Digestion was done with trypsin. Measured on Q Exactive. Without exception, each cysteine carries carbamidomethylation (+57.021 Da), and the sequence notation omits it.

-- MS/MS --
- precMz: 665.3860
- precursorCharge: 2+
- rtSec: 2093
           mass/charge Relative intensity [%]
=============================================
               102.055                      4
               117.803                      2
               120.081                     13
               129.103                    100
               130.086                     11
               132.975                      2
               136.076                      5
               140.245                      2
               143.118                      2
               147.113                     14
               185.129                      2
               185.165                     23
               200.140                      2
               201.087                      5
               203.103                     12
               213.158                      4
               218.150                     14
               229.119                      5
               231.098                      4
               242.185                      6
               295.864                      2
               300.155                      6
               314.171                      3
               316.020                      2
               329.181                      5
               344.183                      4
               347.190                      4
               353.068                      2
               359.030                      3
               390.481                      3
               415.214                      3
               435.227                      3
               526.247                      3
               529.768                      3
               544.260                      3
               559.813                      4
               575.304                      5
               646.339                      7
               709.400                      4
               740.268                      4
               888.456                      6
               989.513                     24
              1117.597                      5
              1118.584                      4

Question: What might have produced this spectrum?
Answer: VLKTEIAEVEAK [0.99]

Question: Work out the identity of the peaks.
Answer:
ion	m/z
y(1)	147.113
y(2)	218.150
y(3)	347.190
y(5)	575.304
y(6)	646.339
y(8)	888.456
y(9)	989.513
y(10)	1117.597
b(2)	213.158
y(1)-18	129.103
y(1)-17	130.086
y(2)-18	200.140
y(3)-18	329.181
a(2)	185.165
AEV internal	300.155
EIA internal	314.171
TEI internal	344.183
TEIA internal	415.214
immonium E	102.055

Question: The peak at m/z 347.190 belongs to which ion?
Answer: The signal at m/z 347.190 is annotated y(3): the last 3 residues (EAK), charge 1+.

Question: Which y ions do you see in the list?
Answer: y1, y2, y3, y5, y6, y8, y9 and y10.